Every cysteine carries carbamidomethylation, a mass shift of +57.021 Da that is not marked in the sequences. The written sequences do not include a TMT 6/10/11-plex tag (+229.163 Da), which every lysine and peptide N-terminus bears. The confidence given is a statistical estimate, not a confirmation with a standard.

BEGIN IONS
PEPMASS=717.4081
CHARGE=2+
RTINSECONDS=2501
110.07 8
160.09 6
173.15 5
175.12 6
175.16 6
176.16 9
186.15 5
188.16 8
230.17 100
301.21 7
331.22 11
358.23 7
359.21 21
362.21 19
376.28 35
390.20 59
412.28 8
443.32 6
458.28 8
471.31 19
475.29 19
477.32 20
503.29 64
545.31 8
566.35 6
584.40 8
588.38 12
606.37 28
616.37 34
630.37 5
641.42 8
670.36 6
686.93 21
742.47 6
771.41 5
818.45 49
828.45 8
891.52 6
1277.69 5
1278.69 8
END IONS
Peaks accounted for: 376.28 is y1 +K | 477.32 is y2 +T | 606.37 is y3 +E | 818.45 is y5 +PN[Deamidated] | 390.20 is b1 +C | 503.29 is b2 +I | 616.37 is b3 +I | 828.45 is b5 +PN[Deamidated] | 362.21 is a1 | 475.29 is a2 | 588.38 is a3 | 230.17 is intact tag
Suggested sequence: CIIPN[Deamidated]ETK
Certainty: 50%
Runners-up: CLIPN[Deamidated]ETK, 50%
Leucine and isoleucine cannot be told apart here.

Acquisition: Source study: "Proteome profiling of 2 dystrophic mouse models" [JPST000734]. The analysed material came from Mus musculus. Sample conditions: strain: C57BL/6 background; material: tibialis anterior muscle; health: mixed: healthy and Duchenne muscular dystrophy models; time: 16 weeks of age; multiplexed genotypes: wild type, mdx, mdx52 (3 mice each); fraction: IEF fraction 46. Proteolysis was carried out with trypsin. The fragmentation method was HCD, and the measurements were made on Q Exactive.